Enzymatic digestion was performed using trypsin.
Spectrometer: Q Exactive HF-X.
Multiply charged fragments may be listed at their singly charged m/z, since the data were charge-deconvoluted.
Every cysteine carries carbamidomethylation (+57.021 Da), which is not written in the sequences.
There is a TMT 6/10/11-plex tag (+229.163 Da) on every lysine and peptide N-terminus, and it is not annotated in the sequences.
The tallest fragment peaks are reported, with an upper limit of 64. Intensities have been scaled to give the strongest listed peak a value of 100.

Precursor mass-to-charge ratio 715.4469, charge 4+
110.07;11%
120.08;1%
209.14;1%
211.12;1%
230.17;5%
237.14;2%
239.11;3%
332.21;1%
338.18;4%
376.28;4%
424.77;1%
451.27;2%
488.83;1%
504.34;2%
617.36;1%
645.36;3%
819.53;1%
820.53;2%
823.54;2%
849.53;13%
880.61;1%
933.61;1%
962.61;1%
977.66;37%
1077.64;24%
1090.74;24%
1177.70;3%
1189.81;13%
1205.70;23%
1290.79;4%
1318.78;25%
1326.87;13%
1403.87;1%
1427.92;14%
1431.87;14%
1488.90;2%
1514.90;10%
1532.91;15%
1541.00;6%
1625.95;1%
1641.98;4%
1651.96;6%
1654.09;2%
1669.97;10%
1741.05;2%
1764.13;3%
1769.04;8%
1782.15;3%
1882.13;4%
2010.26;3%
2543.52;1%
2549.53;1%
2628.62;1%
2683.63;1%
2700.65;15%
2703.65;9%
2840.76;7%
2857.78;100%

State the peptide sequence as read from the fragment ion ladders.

Charge 4+ and m/z 715.4469 put the neutral mass of the precursor at 2857.758 Da.

y series read C-terminus first; origin at water plus a proton (19.018):
y1 376.28: +357.26 = K(+229.16)
y3 880.61: +504.33 = maybe F + K(+229.16); order not shown
y4 977.66: +97.05 = P
y5 1090.74: +113.08 = L/I
y6 1189.81: +99.07 = V
y7 1326.87: +137.06 = H
y8 1427.92: +101.05 = T
y9 1541.00: +113.08 = L/I
y10 1654.09: +113.09 = L/I
y11 1782.15: +128.06 = Q
y13 2010.26: +228.11 = maybe D + L/I, or E + V, or M + P; order not shown
MH+ minus the last y ion: 848.51 = an unassigned stretch

Beginning at a proton (1.007), read the b ions from the N-terminus:
b? 849.53: +848.52 = an unassigned stretch
b? 962.61: +113.08 = L/I
b? 1077.64: +115.03 = D
b? 1205.70: +128.06 = Q
b? 1318.78: +113.08 = L/I
b? 1431.87: +113.09 = L/I
b? 1532.91: +101.04 = T
b? 1669.97: +137.06 = H
b? 1769.04: +99.07 = V
b? 1882.13: +113.09 = L/I

What the steps support is [848.52]LDQLLTHVLP[504.33]K; they leave the rest open. Each L may be isoleucine.

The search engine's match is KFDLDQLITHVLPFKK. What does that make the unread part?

848.52 = (tmt)-K(tmt)FD (calculated 848.516)
504.33 = FK(tmt) (calculated 504.326)
The whole peptide comes to 2857.760 Da, against 2857.758 measured.

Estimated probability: 0.99
Peak assignments:
y1 +K	376.28
y3 +FK	880.61
y4 +P	977.66
y5 +L	1090.74
y6 +V	1189.81
y7 +H	1326.87
y8 +T	1427.92
y9 +I	1541.00
y10 +L	1654.09
y11 +Q	1782.15
y13 +LD	2010.26
b3 +KFD	849.53
b4 +L	962.61
b5 +D	1077.64
b6 +Q	1205.70
b7 +L	1318.78
b8 +I	1431.87
b9 +T	1532.91
b10 +H	1669.97
b11 +V	1769.04
b12 +L	1882.13
y11-18	1764.13
b9-18	1514.90
b10-18	1651.96
a6	1177.70
a7	1290.79
a8	1403.87
a10	1641.98
a11	1741.05
int(HV-28)	209.14
int(TH-28)	211.12
int(HV)	237.14
int(TH)	239.11
int(THV)	338.18
int(ITHV)	451.27
imm H	110.07
imm F	120.08
intact tag	230.17